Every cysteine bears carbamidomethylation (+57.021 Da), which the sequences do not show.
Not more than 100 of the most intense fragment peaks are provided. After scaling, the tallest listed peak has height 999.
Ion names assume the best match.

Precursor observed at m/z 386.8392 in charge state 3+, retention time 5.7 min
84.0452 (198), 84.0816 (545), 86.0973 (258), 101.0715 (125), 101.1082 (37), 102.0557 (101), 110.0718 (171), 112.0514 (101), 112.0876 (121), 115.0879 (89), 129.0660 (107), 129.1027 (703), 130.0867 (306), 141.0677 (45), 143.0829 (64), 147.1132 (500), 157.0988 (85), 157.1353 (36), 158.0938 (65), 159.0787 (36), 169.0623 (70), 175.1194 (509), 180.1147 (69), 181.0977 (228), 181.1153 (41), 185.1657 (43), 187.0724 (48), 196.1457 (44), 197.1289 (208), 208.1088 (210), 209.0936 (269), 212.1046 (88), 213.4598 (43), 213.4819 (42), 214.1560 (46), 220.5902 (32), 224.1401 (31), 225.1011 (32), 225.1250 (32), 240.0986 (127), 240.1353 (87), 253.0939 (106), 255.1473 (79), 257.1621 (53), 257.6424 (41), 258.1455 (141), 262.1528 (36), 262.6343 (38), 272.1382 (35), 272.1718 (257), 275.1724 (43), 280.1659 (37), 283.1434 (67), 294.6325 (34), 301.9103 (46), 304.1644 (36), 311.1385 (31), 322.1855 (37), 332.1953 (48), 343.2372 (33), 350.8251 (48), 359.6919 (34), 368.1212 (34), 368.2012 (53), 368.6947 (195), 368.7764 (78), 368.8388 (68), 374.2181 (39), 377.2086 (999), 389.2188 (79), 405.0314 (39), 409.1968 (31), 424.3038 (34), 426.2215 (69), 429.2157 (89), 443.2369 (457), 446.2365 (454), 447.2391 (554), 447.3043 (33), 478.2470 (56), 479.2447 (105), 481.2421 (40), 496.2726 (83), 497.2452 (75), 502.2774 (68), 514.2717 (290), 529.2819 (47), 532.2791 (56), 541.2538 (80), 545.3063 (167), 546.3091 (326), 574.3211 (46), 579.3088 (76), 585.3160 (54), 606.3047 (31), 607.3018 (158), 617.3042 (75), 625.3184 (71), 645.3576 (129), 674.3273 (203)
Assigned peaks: 175.1194 [y1 +R], 426.2215 [y3 +NH], 541.2538 [y4 +D], 253.0939 [b2 +DH], 368.1212 [b3 +D], 158.0938 [y1-NH3], 409.1968 [y3-NH3], 225.1011 [a2], 86.0973 [imm L/I], 110.0718 [imm H], 112.0876 [imm R-NH3]
Sequence: DHDHLDNHR, 90%
Mods: none; Chemical formula: C46H67N19O17; Error: -0.4 ppm; Intensity explained: 12%; Backbone bonds with an ion: 5 of 8; From protein: Eukaryotic elongation factor 2 kinase (EEF2K, O00418); Protein positions: 425-433; Species: Homo sapiens
Probably co-isolated: VGDQAQR [z=2] - 157.0988 [b2], 374.2181 [y3], 502.2774 [y4], 617.3042 [y5], 674.3273 [y6]

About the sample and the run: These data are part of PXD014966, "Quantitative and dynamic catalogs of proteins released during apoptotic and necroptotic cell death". The biological material was derived from Homo sapiens. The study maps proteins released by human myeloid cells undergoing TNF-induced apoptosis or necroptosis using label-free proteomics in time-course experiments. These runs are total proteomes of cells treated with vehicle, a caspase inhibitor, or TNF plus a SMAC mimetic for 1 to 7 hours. Recorded for this sample: time: 1 h; method: label-free. Protein digestion was performed with trypsin. The fragments were produced by HCD.